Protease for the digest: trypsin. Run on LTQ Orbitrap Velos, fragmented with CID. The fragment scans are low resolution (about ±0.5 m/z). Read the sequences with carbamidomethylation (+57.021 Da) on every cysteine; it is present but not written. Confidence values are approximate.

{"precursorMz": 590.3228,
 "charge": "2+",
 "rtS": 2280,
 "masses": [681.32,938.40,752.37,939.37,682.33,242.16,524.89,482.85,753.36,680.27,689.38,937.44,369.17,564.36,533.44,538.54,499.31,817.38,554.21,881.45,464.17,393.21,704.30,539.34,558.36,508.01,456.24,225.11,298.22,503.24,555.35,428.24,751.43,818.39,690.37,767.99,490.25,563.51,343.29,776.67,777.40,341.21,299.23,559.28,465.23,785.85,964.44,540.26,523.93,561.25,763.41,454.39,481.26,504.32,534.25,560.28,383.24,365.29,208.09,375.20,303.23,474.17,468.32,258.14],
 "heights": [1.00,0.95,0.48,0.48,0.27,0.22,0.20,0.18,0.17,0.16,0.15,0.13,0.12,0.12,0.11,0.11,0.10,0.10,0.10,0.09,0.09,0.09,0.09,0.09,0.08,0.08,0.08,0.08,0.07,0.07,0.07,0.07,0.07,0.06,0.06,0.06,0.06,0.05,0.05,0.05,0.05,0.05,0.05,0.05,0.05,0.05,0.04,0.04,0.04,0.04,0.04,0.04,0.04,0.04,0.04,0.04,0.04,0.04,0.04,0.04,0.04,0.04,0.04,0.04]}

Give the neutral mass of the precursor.
Taking the proton mass 1.00728 off the m/z and then multiplying by 2 gives 1178.631 Da.

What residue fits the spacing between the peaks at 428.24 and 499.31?
The match is alanine (A): gap 71.07, residue mass 71.04.

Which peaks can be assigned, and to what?
298.22 [y2 +LR[+10.0083]]; 369.17 [y3 +A]; 456.24 [y4 +S]; 681.32 [y6 +PQ]; 341.21 [y6^2]; 752.37 [y7 +A]; 881.45 [y8 +E]; 938.40 [y9 +G]; 242.16 [b2 +LQ]; 428.24 [b4 +GE]; 499.31 [b5 +A]; 524.89 [y10-18^2]; 225.11 [b2-17]; 481.26 [b5-18]; 682.33 [y6 iso1]; 753.36 [y7 iso1]; 939.37 [y9 iso1]

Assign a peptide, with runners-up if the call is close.
LQGEAPQSALR[+10.0083]
Estimated confidence: near certain, 99%